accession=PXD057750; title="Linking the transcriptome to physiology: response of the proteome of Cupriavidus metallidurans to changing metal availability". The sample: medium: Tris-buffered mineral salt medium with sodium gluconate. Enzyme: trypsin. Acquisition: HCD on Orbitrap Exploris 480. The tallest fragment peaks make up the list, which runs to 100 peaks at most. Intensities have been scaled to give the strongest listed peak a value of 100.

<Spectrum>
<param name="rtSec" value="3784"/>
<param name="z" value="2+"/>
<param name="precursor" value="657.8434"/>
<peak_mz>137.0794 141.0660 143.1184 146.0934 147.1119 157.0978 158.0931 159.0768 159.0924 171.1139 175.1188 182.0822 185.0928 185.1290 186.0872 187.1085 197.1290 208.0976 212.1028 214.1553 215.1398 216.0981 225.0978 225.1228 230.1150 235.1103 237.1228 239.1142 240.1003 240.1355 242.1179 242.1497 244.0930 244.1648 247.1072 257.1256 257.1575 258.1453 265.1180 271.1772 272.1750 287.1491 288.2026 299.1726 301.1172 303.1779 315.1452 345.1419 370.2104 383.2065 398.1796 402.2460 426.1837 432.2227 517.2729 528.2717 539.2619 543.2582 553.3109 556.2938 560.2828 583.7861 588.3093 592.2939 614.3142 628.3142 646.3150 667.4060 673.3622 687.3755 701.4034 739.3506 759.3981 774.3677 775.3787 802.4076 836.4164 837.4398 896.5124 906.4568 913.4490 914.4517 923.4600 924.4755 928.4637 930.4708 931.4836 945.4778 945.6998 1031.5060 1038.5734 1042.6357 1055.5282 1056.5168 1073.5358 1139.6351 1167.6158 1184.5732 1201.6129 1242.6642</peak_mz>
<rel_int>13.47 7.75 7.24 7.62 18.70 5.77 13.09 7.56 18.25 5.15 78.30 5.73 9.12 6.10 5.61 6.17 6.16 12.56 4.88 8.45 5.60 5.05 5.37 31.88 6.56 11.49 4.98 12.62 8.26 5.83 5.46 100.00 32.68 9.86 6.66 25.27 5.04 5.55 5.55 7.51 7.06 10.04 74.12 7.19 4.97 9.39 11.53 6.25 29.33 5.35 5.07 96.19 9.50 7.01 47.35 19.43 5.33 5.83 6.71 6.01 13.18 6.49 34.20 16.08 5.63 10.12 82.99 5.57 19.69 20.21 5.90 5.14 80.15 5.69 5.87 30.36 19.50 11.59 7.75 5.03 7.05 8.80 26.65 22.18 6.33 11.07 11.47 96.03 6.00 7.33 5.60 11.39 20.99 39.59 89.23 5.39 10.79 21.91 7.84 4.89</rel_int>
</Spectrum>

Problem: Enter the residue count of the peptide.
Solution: It has 11 residues.

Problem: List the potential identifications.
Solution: IQQWIEDGAVR
Probability correct: 99%
Other possibilities: none close

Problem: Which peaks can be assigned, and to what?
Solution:
143.1184,AV-CO internal
158.0931,y1-NH3
159.0924,immonium W
171.1139,AV internal
175.1188,y1
214.1553,a2
225.1228,b2-NH3
242.1497,b2
257.1256,QQ internal
257.1575,y2-NH3
315.1452,y6-NH3++
370.2104,b3
402.2460,y4
517.2729,y5
528.2717,y9-H2O++
539.2619,b4-NH3
592.2939,y10-H2O++
646.3150,y6
759.3981,y7
913.4490,b7
945.4778,y8
1055.5282,y9-H2O
1056.5168,y9-NH3
1073.5358,y9
1184.5732,y10-NH3
Looks chimeric with: AGDFSYLQEAGR (2+, m/z 657.31): b3 244.0930, y3 303.1779, y4 432.2227, y5 560.2828, y6 673.3622, y8 923.4600